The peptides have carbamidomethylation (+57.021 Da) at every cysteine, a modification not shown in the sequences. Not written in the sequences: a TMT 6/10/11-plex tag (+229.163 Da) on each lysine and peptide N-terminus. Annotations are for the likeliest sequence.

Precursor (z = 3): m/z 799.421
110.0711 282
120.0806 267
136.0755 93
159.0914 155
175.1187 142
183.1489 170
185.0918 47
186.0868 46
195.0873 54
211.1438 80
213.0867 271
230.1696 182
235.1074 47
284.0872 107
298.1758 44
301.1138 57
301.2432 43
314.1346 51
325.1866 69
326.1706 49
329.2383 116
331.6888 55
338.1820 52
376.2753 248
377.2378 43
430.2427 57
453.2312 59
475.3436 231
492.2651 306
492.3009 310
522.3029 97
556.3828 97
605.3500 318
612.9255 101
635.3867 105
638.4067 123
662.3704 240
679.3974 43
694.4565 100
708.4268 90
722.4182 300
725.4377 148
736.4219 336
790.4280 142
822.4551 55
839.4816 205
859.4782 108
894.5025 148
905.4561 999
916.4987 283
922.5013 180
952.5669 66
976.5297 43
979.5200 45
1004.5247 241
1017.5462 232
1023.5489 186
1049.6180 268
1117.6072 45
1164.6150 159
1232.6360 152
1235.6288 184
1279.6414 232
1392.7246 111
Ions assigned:
- 110.0711: imm(H)
- 120.0806: imm(F)
- 136.0755: imm(Y)
- 175.1187: y(1)+
- 186.0868: internal GQ
- 195.0873: internal GH
- 230.1696: tag ion
- 301.1138: internal GQD
- 338.1820: y(2)+
- 377.2378: b(1)+
- 430.2427: y(7)++
- 492.2651: b(2)+
- 522.3029: y(4)+
- 605.3500: b(3)+
- 635.3867: y(5)+
- 662.3704: b(4)+
- 722.4182: y(6)+
- 790.4280: b(5)+
- 859.4782: y(7)+
- 905.4561: b(6)+
- 916.4987: y(8)+
- 976.5297: a(7)+
- 1004.5247: b(7)+
- 1017.5462: y(9)+
- 1117.6072: b(8)+
- 1164.6150: y(10)+
- 1232.6360: b(9)+
- 1279.6414: y(11)+
- 1392.7246: y(12)+
First choice: FDLGQDVIDFTGHSLALYR [99%]
Theoretical neutral mass: 2395.2375 Da | Share of listed intensity explained: 54% | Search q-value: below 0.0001 | From protein: Rab GDP dissociation inhibitor beta (Gdi2, Q61598) | Position in protein: 175-193 | Species: Mus musculus | Residues whose order the peaks leave open: A16-L17
Likely also present: VYPFWTPDIPLNSYVK, 3+, precursor 799.78. Ions: y(1)+ 376.2753, y(2)+ 475.3436, b(2)+ 492.3009, y(3)+ 638.4067, y(4)+ 725.4377, b(4)+ 736.4219, y(5)+ 839.4816, b(5)+ 922.5013, y(6)+ 952.5669, b(6)+ 1023.5489, y(7)+ 1049.6180, b(8)+ 1235.6288

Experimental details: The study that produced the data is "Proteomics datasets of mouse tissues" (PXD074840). The sample analysed here came from Mus musculus. Recorded for this sample: strain: C57BL/6N; sex: male and female mixed in TMT set. For digestion, trypsin was used. The spectra come from Orbitrap Exploris 240, and fragmentation was by HCD.